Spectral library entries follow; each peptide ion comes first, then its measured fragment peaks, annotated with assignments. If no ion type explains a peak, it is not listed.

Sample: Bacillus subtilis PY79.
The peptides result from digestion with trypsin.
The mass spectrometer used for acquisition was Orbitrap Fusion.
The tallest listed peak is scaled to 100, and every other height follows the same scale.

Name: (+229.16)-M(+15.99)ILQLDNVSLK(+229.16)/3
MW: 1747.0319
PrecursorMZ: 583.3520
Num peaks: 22
101.071 6 immonium Q
230.171 66 cleaved tag
376.277 86 y1
377.207 14 b1
426.293 8 b2-CH4SO
462.296 7 a2
489.362 39 y2
490.291 47 b2
539.378 18 b3-CH4SO
575.385 11 a3
576.394 100 y3
603.376 59 b3
667.436 30 b4-CH4SO
675.463 10 y4
731.435 54 b4
780.520 6 b5-CH4SO
789.506 6 y5
844.519 8 b5
895.547 24 b6-CH4SO
959.547 12 b6
1009.591 18 b7-CH4SO
1073.588 13 b7
P(correct): 99%

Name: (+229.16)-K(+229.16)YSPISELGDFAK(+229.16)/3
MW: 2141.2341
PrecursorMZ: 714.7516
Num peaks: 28
120.081 12 immonium F
136.076 11 immonium Y
230.171 100 cleaved tag
376.277 52 y1
447.315 37 y2
559.435 7 a1
587.431 16 b1
594.384 53 y3
709.413 20 y4
722.499 11 a2
750.495 17 b2
766.434 42 y5
809.531 22 a3
819.511 12 b3-H2O
837.527 58 b3
879.515 11 y6
906.583 13 a4
934.584 6 b4
1019.671 37 a5
1047.663 37 b5
1095.595 11 y8
1106.701 7 a6
1116.687 13 b6-H2O
1134.703 36 b6
1235.748 41 a7
1245.729 20 b7-H2O
1263.744 55 b7
1548.873 12 b10
P(correct): 99%

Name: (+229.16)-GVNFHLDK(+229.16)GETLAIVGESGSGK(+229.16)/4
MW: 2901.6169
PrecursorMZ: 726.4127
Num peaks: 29
110.071 20 immonium H
120.081 6 immonium F
230.171 37 cleaved tag
376.277 19 y1
433.299 15 y2
500.306 5 b3
520.332 10 y3
577.354 18 y4
619.378 5 a4
647.375 18 b4
664.387 19 y5
756.439 8 a5
784.436 13 b5
793.430 15 y6
850.452 23 y7
897.518 5 b6
949.526 11 y8
1012.548 9 b7
1369.804 7 b8
1527.875 12 a10
1555.874 42 b10
1638.906 52 b11-H2O
1656.931 50 b11
1742.017 25 a12
1751.996 21 b12-H2O
1770.005 47 b12
1813.042 6 a13
1823.023 6 b13-H2O
1841.044 100 b13
P(correct): 99%

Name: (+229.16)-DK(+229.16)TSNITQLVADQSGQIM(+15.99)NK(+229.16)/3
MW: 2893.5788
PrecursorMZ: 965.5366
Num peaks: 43
101.071 2 immonium Q
230.114 2 TQ internal
230.171 19 cleaved tag
273.120 2 QSG internal
343.198 2 ITQ internal
345.198 5 b1
376.277 9 y1
490.320 12 y2
573.358 20 y3-CH4SO
637.356 7 y3
660.394 4 K(+229.16)TSN internal
686.442 11 y4-CH4SO
750.439 4 y4
814.500 2 y5-CH4SO
862.541 2 a4
871.522 11 y6-CH4SO
873.503 2 b4-NH3
890.537 4 b4
935.521 3 y6
958.553 13 y7-CH4SO
976.590 11 a5
986.570 3 b5-H2O
1004.578 54 b5
1022.557 2 y7
1086.614 5 y8-CH4SO
1089.669 32 a6
1117.663 32 b6
1190.716 6 a7
1200.700 33 b7-H2O
1201.641 5 y9-CH4SO
1218.712 45 b7
1272.677 8 y10-CH4SO
1318.777 18 a8
1328.761 37 b8-H2O
1336.671 2 y10
1346.767 100 b8
1371.748 2 y11-CH4SO
1431.861 8 a9
1442.837 4 b9-NH3
1459.856 39 b9
1558.927 10 b10
1629.976 4 b11
1744.995 5 b12
P(correct): 99%

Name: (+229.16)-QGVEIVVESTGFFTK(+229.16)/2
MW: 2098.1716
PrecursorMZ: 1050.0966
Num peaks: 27
120.081 11 immonium F
230.171 100 cleaved tag
286.141 4 GVE internal
330.235 15 a1
358.230 26 b1
376.277 31 y1
415.251 32 b2
477.325 19 y2
486.325 22 a3
514.320 28 b3
615.367 16 a4
624.393 17 y3
626.337 3 b4-NH3
643.363 92 b4
728.452 15 a5
756.446 53 b5
771.462 8 y4
827.520 6 a6
828.484 15 y5
855.515 47 b6
929.531 9 y6
954.583 17 b7
1016.562 16 y7
1083.631 11 b8
1145.606 13 y8
1244.672 14 y9
1343.738 8 y10
P(correct): 99%